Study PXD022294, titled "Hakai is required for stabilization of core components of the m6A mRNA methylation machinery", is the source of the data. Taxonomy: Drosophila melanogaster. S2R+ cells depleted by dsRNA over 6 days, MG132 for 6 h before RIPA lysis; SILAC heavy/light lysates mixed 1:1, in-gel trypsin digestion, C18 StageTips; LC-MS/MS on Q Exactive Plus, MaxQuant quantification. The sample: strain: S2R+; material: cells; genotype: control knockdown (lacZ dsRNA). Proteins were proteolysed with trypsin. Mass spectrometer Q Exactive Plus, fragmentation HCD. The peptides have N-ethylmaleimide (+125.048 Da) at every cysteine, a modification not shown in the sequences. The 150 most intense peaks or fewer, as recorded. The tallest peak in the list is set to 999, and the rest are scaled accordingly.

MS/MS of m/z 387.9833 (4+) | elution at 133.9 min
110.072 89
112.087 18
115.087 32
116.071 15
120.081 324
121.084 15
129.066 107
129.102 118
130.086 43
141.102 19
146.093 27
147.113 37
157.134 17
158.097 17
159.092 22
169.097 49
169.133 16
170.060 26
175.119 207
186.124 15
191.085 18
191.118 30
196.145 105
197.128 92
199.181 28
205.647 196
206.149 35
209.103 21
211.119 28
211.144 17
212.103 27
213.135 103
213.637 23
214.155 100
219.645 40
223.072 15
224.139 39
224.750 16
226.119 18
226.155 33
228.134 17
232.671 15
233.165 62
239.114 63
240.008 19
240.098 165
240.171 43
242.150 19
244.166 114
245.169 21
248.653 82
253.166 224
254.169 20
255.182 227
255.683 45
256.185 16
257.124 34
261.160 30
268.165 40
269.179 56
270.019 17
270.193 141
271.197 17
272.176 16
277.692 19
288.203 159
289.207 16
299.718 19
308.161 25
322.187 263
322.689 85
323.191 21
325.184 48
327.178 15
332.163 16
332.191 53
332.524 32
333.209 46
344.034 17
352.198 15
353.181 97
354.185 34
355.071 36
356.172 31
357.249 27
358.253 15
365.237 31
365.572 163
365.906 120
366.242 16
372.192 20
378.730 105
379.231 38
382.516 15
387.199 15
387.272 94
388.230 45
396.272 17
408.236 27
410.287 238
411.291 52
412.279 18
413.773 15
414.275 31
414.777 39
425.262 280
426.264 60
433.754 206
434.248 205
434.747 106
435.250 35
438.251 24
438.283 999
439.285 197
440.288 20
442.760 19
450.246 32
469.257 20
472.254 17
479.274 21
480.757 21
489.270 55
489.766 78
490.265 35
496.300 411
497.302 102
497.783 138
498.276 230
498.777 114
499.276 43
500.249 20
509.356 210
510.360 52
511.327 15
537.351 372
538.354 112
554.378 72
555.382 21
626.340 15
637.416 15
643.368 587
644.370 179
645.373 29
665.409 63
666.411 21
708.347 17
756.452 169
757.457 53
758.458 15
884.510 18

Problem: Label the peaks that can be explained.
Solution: b4 at 438.283 | y5 at 643.368 | y4 at 496.300 | b5 at 537.351 | imm F at 120.081 | y3 at 425.262 | y5++ at 322.187 | a4 at 410.287 | y8-NH3++ at 498.276 | b2-NH3 at 253.166 | a5 at 509.356 | y1 at 175.119 | y7-NH3++ at 434.248 | b4 M+1 at 439.285 | y5 M+1 at 644.370 | y6 at 756.452 | y2 at 288.203 | b2 at 270.193 | y8-NH3++ M+1 at 498.777 | b5 M+1 at 538.354 | y7-NH3++ M+1 at 434.747 | y6++ at 378.730 | y3++ at 213.135 | y4 M+1 at 497.302 | int. QI-CO at 214.155 | imm H at 110.072 | y5++ M+1 at 322.689 | y4++ at 248.653 | b6 at 665.409 | int. IF-CO at 233.165 | y3 M+1 at 426.264 | b5++ at 269.179 | y6 M+1 at 757.457 | a4 M+1 at 411.291 | a5 M+1 at 510.360 | int. PA at 169.097 | b6++ at 333.209 | y8-NH3++ M+2 at 499.276 | b4++ at 219.645 | int. PAV at 268.165 | y6++ M+1 at 379.231 | y7-NH3++ M+2 at 435.250 | int. QQ at 257.124 | int. FAH at 356.172 | int. IF at 261.160 | y5 M+2 at 645.373 | y3-NH3 at 408.236 | y3++ M+1 at 213.637 | y5++ M+2 at 323.191 | int. AH at 209.103 | b6 M+1 at 666.411 | b2-NH3 M+1 at 254.169 | b4 M+2 at 440.288 | int. IFAH at 469.257 | int. QI at 242.150 | int. PA-CO at 141.102 | y7++ at 442.760 | y7 at 884.510 | imm R-NH3 at 112.087 | int. VQ at 228.134 | b2 M+1 at 271.197 | y2 M+1 at 289.207 | y6 M+2 at 758.458 | y5-NH3 at 626.340 | a6 at 637.416 | imm F M+1 at 121.084

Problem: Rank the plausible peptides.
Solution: IRPAVQQIFAHLR (very high)

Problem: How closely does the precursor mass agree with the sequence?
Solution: A theoretical m/z of 387.9835 puts the error at -0.5 ppm.

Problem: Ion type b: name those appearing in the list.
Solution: b2, b4, b5 and b6.

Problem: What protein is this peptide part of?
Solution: Dynein heavy chain, cytoplasmic (Dhc64C, P37276), residues 353 to 365.

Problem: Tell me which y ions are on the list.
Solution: y1, y2, y3, y4, y5, y6 and y7.